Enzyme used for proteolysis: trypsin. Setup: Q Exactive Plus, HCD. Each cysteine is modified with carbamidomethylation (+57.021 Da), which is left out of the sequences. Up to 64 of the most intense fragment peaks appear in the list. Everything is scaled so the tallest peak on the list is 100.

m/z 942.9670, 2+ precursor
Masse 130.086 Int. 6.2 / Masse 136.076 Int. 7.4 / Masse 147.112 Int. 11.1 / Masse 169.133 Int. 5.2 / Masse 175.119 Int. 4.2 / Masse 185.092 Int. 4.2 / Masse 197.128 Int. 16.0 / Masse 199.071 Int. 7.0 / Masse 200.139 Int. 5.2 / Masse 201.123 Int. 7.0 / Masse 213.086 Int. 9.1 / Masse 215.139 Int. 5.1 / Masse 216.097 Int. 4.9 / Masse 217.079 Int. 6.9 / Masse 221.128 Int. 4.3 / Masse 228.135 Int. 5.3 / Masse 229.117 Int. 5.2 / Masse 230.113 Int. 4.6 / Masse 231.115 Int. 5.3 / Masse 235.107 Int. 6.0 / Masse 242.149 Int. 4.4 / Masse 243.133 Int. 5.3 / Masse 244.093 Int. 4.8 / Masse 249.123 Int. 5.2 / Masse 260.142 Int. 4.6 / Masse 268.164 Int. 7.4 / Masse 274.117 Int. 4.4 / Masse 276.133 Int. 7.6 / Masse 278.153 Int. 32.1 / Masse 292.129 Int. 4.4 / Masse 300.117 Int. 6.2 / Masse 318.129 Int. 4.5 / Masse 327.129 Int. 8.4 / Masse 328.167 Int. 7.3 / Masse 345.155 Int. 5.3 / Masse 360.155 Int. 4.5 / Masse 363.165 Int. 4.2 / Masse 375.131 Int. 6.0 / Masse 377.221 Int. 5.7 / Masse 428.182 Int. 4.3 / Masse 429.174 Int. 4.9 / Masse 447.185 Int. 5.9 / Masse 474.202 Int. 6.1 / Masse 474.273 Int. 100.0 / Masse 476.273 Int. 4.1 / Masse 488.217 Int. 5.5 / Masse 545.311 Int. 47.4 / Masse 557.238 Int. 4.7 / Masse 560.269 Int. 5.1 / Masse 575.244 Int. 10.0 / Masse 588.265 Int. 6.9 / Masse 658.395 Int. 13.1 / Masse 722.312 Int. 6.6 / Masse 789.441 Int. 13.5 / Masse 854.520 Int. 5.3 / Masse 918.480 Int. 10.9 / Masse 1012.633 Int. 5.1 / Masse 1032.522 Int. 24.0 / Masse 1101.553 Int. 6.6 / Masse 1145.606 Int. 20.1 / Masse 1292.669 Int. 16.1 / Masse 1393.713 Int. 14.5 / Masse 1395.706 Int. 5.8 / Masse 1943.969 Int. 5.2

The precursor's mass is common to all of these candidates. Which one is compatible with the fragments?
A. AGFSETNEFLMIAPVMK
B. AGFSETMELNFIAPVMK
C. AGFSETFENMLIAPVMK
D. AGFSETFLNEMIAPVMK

Chosen: D (AGFSETFLNEMIAPVMK). Count of matched b and y ions: 11 for A, 10 for B, 11 for C and 14 for D.

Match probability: 0.99
Annotation: 147.112: y1; 278.153: y2; 377.221: y3; 474.273: y4; 545.311: y5; 658.395: y6; 789.441: y7; 918.480: y8; 1032.522: y9; 1145.606: y10; 1292.669: y11; 1393.713: y12; 276.133: b3; 363.165: b4; 130.086: y1-NH3; 260.142: y2-H2O; 345.155: b4-H2O; 474.202: b5-H2O; 575.244: b6-H2O; 722.312: b7-H2O; 169.133: PV-CO internal; 197.128: PV internal; 199.071: SE-H2O internal; 200.139: LN-CO internal; 216.097: NE-CO internal; 217.079: SE internal; 221.128: TF-CO internal; 228.135: LN internal; 231.115: VM internal; 235.107: FS internal; 244.093: NE internal; 249.123: TF internal; 268.164: APV internal; 274.117: GFS-H2O internal; 292.129: GFS internal; 300.117: SET-H2O internal; 318.129: SET internal; 328.167: PVM internal; 375.131: NEM internal; 488.217: LNEM internal